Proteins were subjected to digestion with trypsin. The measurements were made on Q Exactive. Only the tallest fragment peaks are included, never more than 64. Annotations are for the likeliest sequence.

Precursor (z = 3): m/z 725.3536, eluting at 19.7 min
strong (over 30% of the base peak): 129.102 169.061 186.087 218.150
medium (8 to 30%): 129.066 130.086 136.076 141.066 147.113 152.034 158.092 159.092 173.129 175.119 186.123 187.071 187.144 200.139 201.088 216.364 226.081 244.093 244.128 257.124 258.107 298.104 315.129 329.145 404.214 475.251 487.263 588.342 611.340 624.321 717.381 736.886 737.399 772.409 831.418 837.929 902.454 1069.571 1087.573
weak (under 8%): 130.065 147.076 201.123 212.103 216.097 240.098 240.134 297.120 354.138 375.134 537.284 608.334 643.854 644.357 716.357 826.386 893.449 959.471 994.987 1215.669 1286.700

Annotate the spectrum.
y1 +K 147.113, y2 +A 218.150, y4 +GE 404.214, y5 +A 475.251, y6 +L 588.342, y7 +E 717.381, y8 +N 831.418, y9 +A 902.454, y11 +GK 1087.573, y12 +K 1215.669, y12^2 608.334, y13 +A 1286.700, y13^2 643.854, y15^2 +GE 736.886, y16^2 +A 772.409, y17^2 +M 837.929, y19^2 +NE 959.471, y20^2 +A 994.987, b2 +GQ 186.087, b3 +A 257.124, y1-H2O 129.102, y1-NH3 130.086, y2-H2O 200.139, y2-NH3 201.123, y11-H2O 1069.571, y18-H2O^2 893.449, b2-NH3 169.061, b3-NH3 240.098, b4-NH3 354.138, a2 158.092, int AG 129.066, int KG 186.123, int GE 187.071, int EA 201.088, int NE-CO 216.097, int NE-H2O 226.081, int NE 244.093, int AGE 258.107, int ANE-H2O 297.120, int ANE 315.129, int AGEA 329.145, int NEM 375.134, y13^2 iso1 644.357

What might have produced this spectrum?
GQANEMAGEAKGKANELAGEAK, probability 0.99

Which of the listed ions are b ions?
b2 and b3.

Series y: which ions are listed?
y1, y2, y4, y5, y6, y7, y8, y9, y11, y12, y13, y15, y16, y17, y19 and y20.

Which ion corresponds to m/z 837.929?
Identity of m/z 837.929: y17^2 - the last 17 residues (MAGEAKGKANELAGEAK), charge 2+.